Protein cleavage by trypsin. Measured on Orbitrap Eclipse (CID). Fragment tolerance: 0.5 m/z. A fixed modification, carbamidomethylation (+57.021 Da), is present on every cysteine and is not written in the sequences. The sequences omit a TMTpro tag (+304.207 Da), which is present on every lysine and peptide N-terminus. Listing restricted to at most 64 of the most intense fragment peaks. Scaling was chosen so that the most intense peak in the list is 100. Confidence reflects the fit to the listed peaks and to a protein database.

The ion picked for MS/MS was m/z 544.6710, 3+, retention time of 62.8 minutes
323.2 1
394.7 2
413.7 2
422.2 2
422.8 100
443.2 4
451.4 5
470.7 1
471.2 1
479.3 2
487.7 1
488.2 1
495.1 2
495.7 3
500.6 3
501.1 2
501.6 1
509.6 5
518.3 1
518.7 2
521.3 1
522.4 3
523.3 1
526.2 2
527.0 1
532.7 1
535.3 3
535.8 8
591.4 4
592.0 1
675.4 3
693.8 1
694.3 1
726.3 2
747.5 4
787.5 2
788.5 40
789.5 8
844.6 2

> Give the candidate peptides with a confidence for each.
EIGALPPQAK
ID confidence: secure
Alternative assignments: -

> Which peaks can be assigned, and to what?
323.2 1 unknown
394.7 2 b5^2
413.7 2 unknown
422.2 2 unknown
422.8 100 y5^2
443.2 4 b6^2
451.4 5 y1
470.7 1 unknown
471.2 1 unknown
479.3 2 y6^2
487.7 1 unknown
488.2 1 unknown
495.1 2 unknown
495.7 3 unknown
500.6 3 unknown
501.1 2 unknown
501.6 1 unknown
509.6 5 unknown
518.3 1 unknown
518.7 2 unknown
521.3 1 unknown
522.4 3 y2
523.3 1 y2 M+1
526.2 2 unknown
527.0 1 unknown
532.7 1 unknown
535.3 3 unknown
535.8 8 unknown
591.4 4 unknown
592.0 1 unknown
675.4 3 b4
693.8 1 unknown
694.3 1 unknown
726.3 2 unknown
747.5 4 y4
787.5 2 unknown
788.5 40 b5
789.5 8 b5 M+1
844.6 2 unknown

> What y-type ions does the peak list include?
y1, y2, y4, y5 and y6.

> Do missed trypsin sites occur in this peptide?
None were missed.

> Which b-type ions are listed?
b4, b5 and b6.

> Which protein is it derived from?
Phenylalanine--tRNA ligase alpha subunit (pheS, A0A291Q3S0), residues 61 to 70.